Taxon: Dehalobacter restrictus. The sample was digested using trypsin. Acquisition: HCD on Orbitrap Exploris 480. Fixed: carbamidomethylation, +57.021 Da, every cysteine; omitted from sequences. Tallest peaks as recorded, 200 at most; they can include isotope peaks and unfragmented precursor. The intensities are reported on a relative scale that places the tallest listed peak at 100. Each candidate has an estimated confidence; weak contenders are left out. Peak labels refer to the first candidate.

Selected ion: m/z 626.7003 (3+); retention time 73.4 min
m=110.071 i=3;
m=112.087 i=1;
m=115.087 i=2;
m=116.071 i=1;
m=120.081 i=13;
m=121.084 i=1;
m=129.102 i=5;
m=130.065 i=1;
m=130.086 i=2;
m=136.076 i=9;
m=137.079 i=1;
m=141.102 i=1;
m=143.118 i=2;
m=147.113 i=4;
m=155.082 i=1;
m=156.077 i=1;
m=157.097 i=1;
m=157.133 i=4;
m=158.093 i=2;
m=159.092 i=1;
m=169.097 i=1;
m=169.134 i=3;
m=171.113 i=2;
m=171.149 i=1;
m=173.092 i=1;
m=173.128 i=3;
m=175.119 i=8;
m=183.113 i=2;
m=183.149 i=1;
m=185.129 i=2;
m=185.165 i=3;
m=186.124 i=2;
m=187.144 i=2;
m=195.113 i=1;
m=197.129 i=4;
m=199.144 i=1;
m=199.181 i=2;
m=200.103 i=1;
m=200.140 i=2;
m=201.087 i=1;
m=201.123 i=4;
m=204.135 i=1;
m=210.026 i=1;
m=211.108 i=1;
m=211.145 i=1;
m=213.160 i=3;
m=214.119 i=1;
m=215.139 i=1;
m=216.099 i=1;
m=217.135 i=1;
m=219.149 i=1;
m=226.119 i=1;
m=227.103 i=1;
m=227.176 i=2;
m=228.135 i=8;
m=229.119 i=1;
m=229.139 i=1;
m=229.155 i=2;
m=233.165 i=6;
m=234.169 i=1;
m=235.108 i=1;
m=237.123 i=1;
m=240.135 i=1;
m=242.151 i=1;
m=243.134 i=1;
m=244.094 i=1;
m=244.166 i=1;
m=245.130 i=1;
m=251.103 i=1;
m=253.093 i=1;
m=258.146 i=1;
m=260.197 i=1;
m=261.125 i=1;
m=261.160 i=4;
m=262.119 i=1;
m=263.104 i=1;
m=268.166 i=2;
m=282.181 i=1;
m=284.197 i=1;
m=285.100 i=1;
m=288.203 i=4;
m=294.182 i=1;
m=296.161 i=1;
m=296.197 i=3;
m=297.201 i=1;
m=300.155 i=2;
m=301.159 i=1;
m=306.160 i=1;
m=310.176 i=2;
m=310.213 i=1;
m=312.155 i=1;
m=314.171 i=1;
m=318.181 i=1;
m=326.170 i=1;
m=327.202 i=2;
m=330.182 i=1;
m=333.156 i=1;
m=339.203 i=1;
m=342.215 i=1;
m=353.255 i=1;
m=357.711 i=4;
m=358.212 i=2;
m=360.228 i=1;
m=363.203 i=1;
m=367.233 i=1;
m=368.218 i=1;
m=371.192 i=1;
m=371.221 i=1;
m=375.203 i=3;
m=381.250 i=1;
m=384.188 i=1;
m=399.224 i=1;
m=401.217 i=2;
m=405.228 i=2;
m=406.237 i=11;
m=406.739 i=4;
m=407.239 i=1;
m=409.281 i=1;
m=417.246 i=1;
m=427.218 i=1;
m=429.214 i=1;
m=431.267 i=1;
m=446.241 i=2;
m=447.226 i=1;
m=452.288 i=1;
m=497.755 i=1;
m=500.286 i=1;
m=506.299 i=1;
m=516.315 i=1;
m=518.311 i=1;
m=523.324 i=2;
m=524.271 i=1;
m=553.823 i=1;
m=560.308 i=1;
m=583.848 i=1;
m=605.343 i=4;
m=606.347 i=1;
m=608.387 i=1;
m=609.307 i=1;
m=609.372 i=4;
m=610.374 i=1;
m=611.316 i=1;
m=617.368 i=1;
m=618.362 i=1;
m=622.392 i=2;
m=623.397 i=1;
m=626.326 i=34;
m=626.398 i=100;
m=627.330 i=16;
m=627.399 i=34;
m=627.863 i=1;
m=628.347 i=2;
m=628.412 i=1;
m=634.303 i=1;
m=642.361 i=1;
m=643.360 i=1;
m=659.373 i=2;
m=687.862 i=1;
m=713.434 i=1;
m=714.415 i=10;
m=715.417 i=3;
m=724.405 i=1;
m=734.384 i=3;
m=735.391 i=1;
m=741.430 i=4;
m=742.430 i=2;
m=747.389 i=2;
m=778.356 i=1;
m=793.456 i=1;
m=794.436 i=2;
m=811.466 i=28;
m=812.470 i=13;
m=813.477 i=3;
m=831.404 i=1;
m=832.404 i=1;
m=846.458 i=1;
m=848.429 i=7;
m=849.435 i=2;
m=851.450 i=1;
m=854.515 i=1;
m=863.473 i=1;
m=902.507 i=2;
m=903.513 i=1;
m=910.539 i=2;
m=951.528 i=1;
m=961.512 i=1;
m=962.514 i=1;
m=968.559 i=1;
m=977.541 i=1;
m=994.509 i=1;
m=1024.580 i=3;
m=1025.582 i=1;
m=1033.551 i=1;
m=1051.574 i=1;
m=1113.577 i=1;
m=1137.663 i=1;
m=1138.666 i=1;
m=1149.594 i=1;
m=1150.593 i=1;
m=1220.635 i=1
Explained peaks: 112.087 [imm(R-NH3)], 120.081 [imm(F)], 121.084 [imm(F) isotope], 141.102 [int(AP-CO)], 158.093 [y1-NH3], 169.097 [int(AP)], 169.134 [int(PV-CO)], 171.149 [int(VV-CO)], 173.128 [int(TV-CO)], 175.119 [y1], 183.113 [int(TV-H2O)], 185.165 [int(VL-CO)], 186.124 [int(NV-CO)], 195.113 [int(PP)], 197.129 [int(PV)], 199.144 [int(VV)], 200.140 [a2], 201.123 [int(TV)], 211.108 [b2-NH3], 213.160 [int(VL)], 214.119 [int(NV)], 215.139 [int(EL-CO)], 228.135 [b2], 229.119 [int(VE)], 229.139 [b2 isotope], 243.134 [int(EL)], 262.119 [int(NF)], 268.166 [int(APV)], 288.203 [y2], 294.182 [int(VPP)], 296.161 [int(PPT)], 296.197 [int(PVV)], 297.201 [int(PVV) isotope], 327.202 [int(VLN)], 333.156 [int(NFA)], 357.711 [y6++], 358.212 [y6++ isotope], 367.233 [int(APVV)], 375.203 [b3], 406.237 [y7++], 406.739 [y7++ isotope], 407.239 [y7++ 2nd isotope], 409.281 [int(PVVL)], 417.246 [y3], 427.218 [int(PTVE)], 429.214 [b4-NH3], 446.241 [b4], 516.315 [y4], 523.324 [int(PVVLN)], 524.271 [int(PPTVE)], 617.368 [y5], 622.392 [int(PVVLNV)], 623.397 [int(PVVLNV) isotope], 642.361 [b6], 643.360 [b6 isotope], 713.434 [a7], 714.415 [y6], 715.417 [y6 isotope], 724.405 [b7-NH3], 741.430 [b7], 742.430 [b7 isotope], 793.456 [y7-H2O], 794.436 [y7-NH3], 811.466 [y7], 812.470 [y7 isotope], 813.477 [y7 2nd isotope], 854.515 [b8], 910.539 [y8], 951.528 [b9-NH3], 968.559 [b9], 1024.580 [y9], 1025.582 [y9 isotope], 1137.663 [y10], 1138.666 [y10 isotope]
Rank 1: LNFAPVVLNVPPTVELR
Assignment confidence: secure
PTMs: none; Chemical formula: C88H144N22O23; Monoisotopic mass: 1877.0775 Da; Share of listed intensity explained: 36%; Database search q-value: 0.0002; Source protein: Redox-sensing transcriptional repressor Rex (rex, A0A857DKZ6); Measured neutral mass: 1877.079 Da; Order not shown by the fragments: L1-N2, P5-V6